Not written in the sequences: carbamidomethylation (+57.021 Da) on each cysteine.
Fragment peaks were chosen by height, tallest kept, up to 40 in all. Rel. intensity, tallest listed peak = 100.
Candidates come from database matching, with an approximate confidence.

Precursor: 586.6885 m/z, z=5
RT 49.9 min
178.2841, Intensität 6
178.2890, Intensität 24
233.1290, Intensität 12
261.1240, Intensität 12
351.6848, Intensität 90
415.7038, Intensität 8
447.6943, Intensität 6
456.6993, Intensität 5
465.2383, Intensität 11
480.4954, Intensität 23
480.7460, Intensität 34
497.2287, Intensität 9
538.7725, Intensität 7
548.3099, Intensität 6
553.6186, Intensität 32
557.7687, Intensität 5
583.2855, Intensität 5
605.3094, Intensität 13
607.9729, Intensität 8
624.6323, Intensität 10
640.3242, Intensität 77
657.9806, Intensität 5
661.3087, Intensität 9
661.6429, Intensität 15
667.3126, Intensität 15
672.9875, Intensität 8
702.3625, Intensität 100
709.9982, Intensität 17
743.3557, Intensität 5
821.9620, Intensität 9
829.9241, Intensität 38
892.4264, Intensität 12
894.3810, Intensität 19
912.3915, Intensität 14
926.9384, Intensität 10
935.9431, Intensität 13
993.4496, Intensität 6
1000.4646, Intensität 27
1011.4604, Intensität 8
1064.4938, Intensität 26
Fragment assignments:
m/z 702.3625: y6
m/z 351.6848: y6 2+
m/z 1000.4646: b16 2+
m/z 1064.4938: b17 2+
m/z 709.9982: b17 3+
m/z 667.3126: b16 3+
m/z 935.9431: b15 2+
m/z 605.3094: y5
m/z 892.4264: b14 2+
m/z 465.2383: b7 2+
m/z 926.9384: y16 2+
m/z 415.7038: b6 2+
m/z 538.7725: b8 2+
m/z 743.3557: y13 2+
Putative IDs:
1. MRHYEIVFMVHPDQSEQVPGMIER at M+1, probability 0.90
Modified residues: none
Chemical formula: C128H198N36O37S3
Calculated mass: 2927.3881 Da
Explained intensity: 47%
Neutral mass: 2928.406 Da (M+1 peak)
Residues whose order the peaks leave open: M1-I6, M9-H11, P12-Q14, G20-R24

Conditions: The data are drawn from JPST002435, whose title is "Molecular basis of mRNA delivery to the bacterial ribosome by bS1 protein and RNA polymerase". Material from Escherichia coli was analysed. Digest: trypsin. MS/MS on Orbitrap Fusion Lumos, fragmentation by HCD.